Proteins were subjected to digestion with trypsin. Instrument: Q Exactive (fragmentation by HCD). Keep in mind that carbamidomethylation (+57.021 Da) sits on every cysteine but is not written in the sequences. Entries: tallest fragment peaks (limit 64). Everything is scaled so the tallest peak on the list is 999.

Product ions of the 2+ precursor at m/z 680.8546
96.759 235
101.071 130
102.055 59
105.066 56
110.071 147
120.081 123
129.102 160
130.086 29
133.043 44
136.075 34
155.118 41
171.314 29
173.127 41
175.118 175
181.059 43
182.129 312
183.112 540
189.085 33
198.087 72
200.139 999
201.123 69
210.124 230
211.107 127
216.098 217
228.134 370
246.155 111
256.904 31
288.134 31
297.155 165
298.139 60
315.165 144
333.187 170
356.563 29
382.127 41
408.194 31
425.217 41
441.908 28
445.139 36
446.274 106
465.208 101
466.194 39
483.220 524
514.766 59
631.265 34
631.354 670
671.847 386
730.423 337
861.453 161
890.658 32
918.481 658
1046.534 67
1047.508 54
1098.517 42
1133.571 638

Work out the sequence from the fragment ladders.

Precursor m/z 680.8546 at 2+ works out to 1359.695 Da neutral mass.

Take water plus a proton (19.018) as the start and read the y series from the C-terminus:
y1 175.118: +156.100 = R
y2 246.155: +71.037 = A
y3 333.187: +87.032 = S
y4 446.274: +113.087 = L/I
y6 631.354: +185.080 = perhaps A + N, or G + Q (order unknown)
y7 730.423: +99.069 = V
y8 861.453: +131.030 = M
y9 918.481: +57.028 = G
y10 1046.534: +128.053 = Q
y11 1133.571: +87.037 = S
From the end of the y ladder to the whole peptide (MH+): 227.13 = perhaps A + R, or L/I + N, or Q + V (order unknown)

In the b series, reading runs from the N-terminus and begins at a proton (1.007):
b2 228.134: +227.127 = perhaps A + R, or L/I + N, or Q + V (order unknown)
b3 315.165: +87.031 = S

The steps fix [227.127 Da]SQGMV[185.080 Da]LSAR, where a mass stands for residues that they leave open. L is written for L/I.

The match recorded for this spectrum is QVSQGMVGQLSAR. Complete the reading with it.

QV weighs 227.127, for the gap of 227.127.
GQ weighs 185.080, for the gap of 185.080.
The whole peptide comes to 1359.693 Da, against 1359.695 measured.

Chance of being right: 0.99
Annotated peaks: 200.139 (a(2)+), 631.354 (y(6)+), 918.481 (y(9)+), 1133.571 (y(11)+), 183.112 (internal-LS-H2O), 483.220 (b(5)-NH3+), 671.847 (prec-H2O++), 228.134 (b(2)+), 730.423 (y(7)+), 210.124 (b(2)-H2O+), 216.098 (internal-SQ), 175.118 (y(1)+), 333.187 (y(3)+), 297.155 (b(3)-H2O+), 861.453 (y(8)+), 315.165 (b(3)+), 101.071 (a(1)+), 211.107 (b(2)-NH3+), 246.155 (y(2)+), 446.274 (y(4)+), 198.087 (internal-SQ-H2O), 201.123 (internal-LS), 1046.534 (y(10)+), 298.139 (b(3)-NH3+), 514.766 (y(10)-H2O++), 1098.517 (b(11)-NH3+), 425.217 (b(4)-H2O+), 173.127 (internal-LS-CO), 288.134 (internal-GMV)